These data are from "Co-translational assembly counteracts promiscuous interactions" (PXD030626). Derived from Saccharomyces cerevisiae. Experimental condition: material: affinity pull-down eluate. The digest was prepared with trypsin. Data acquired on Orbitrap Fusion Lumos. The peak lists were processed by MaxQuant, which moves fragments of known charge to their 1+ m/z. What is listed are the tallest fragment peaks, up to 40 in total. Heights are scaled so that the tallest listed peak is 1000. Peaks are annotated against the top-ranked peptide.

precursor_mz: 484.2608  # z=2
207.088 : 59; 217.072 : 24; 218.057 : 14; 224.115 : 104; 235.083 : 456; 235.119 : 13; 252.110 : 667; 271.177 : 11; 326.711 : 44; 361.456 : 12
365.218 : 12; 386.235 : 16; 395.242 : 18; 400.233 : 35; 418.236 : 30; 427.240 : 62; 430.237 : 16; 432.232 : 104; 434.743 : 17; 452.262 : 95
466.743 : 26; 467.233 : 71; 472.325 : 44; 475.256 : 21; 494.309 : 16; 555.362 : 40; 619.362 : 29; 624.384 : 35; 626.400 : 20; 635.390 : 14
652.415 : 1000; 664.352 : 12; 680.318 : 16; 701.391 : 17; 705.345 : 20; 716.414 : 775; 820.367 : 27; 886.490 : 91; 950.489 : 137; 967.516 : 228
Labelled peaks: 224.115 is a2+, 235.083 is b2-NH3+, 235.119 is int. HP, 252.110 is b2+, 271.177 is y2-NH3+, 395.242 is y7-CH4SO++, 427.240 is y7++, 452.262 is prec-CH4SO++, 472.325 is y4+, 475.256 is prec-H2O++, 555.362 is y5-CH4SO+, 619.362 is y5+, 652.415 is y6-CH4SO+, 680.318 is b6+, 716.414 is y6+, 967.516 is prec+
Possible sequences: {"NHPM[+15.9949]AIIR": "99%"}
PTMs: oxidation on M4; Molecular formula: C41H70N14O11S; Intensity explained: 80%; Cleavages seen: 5 of 7; Protein: DNA-directed RNA polymerase I subunit RPA135 (RPA135, P22138); Protein positions: 212-219; Precursor neutral mass: 966.507 Da